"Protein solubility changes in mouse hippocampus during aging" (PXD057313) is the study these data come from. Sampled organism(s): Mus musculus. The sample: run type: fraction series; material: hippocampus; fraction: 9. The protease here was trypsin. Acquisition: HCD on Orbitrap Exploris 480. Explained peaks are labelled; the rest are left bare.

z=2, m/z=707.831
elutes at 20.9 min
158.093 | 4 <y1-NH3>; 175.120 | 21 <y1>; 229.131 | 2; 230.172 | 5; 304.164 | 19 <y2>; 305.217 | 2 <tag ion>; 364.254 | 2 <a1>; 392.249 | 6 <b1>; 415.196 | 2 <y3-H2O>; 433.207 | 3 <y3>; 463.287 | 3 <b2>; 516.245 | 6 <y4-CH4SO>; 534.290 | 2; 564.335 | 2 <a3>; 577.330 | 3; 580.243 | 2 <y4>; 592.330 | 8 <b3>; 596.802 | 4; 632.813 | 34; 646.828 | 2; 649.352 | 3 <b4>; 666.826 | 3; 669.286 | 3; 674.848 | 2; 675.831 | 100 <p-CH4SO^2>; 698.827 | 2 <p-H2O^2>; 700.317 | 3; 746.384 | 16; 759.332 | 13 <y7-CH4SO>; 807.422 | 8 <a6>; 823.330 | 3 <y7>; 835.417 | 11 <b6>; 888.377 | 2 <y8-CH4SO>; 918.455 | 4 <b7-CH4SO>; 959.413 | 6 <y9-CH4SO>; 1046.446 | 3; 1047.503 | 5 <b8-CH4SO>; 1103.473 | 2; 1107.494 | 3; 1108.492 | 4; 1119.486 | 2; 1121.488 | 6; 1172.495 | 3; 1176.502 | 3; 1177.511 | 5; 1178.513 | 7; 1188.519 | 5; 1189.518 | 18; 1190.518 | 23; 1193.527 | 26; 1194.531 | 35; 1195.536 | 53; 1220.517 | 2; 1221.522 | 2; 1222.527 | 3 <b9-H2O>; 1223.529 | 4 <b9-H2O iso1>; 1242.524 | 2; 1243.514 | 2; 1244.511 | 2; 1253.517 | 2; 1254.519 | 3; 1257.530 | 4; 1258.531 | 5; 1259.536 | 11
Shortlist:
1. (tmtpro)-SAEGGEM(ox)EER | 0.99
Mods: a TMTpro tag on the N-terminus and oxidation on M7
Chemical formula: C49[13C]7H92N14[15N]2O24S
Backbone bonds with an ion: 8 of 9
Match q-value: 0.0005
Measured neutral mass: 1413.647 Da
Residues the ladder does not order: G5-E6